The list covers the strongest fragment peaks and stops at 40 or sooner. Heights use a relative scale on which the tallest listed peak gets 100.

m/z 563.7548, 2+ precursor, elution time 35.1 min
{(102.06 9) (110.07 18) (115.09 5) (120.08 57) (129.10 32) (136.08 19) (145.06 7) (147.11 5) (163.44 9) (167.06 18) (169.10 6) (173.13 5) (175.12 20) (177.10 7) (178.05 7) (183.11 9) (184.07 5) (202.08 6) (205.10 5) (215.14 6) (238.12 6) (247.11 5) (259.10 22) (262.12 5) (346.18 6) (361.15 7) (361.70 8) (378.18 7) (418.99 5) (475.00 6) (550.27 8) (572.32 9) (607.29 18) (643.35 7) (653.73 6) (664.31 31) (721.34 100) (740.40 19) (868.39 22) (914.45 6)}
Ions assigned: 721.34 is y9+, 120.08 is imm F, 664.31 is y8+, 259.10 is b4+, 868.39 is y10+, 175.12 is y1+, 607.29 is y7+, 550.27 is y6+, 145.06 is b2+, 177.10 is internal GF-CO, 202.08 is b3+, 346.18 is y4+, 205.10 is internal GF, 184.07 is b3-H2O+, 262.12 is internal GGF
Candidate sequences:
1. SGGGFGGGGFGGGR, probability 99%
Molecular formula: C47H67N17O16; Precursor error: -0.1 ppm; Backbone bonds with an ion: 9 of 13; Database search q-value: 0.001; From protein: Keratin, type II cytoskeletal 2 epidermal (KRT2, P35908); Protein positions: 109-122; Measured neutral mass: 1125.495 Da

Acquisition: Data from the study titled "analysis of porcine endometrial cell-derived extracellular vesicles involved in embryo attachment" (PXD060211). Derived from Sus scrofa domesticus. Sample conditions: strain: primary endometrial cells; material: extracellular vesicles from cell culture medium; medium: DMEM without fetal bovine serum. Digestion enzyme: trypsin. Instrument for these spectra: Q Exactive.